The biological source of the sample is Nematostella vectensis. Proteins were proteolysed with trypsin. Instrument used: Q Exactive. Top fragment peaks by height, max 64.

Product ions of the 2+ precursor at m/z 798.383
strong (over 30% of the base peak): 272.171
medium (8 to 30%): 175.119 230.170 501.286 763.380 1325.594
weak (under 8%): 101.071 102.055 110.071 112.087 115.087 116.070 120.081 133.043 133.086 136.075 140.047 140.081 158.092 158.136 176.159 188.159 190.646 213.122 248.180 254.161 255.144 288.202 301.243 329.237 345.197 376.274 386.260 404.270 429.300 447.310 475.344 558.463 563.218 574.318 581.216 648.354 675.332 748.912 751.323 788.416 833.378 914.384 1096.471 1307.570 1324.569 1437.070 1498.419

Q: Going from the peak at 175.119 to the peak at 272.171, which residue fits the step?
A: A gap of 97.052 fits proline (P), residue mass 97.053.

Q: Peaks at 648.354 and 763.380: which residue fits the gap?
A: The match is aspartate (D): gap 115.026, residue mass 115.027.

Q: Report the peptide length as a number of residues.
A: 12 amino acid residues.

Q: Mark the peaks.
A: 175.119 is y1 | 272.171 is y2 | 833.378 is y7 | 329.237 is b1 | 386.260 is b2 | 501.286 is b3 | 648.354 is b4 | 763.380 is b5 | 158.092 is y1-NH3 | 254.161 is y2-H2O | 255.144 is y2-NH3 | 1307.570 is b10-NH3 | 301.243 is a1 | 112.087 is immonium R-NH3 | 120.081 is immonium F | 230.170 is intact tag

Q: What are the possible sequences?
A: (+229.16)-VGN(+0.98)FDPFSDDPR
ID confidence: high, 99%

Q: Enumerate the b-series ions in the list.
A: b1, b2, b3, b4 and b5.

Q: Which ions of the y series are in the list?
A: y1, y2 and y7.

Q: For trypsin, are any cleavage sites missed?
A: None.

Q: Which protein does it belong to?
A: Lethal giant larvae homologue 2 domain-containing protein (NEMVEDRAFT_v1g85009, A7RKR7), residues 491 to 502.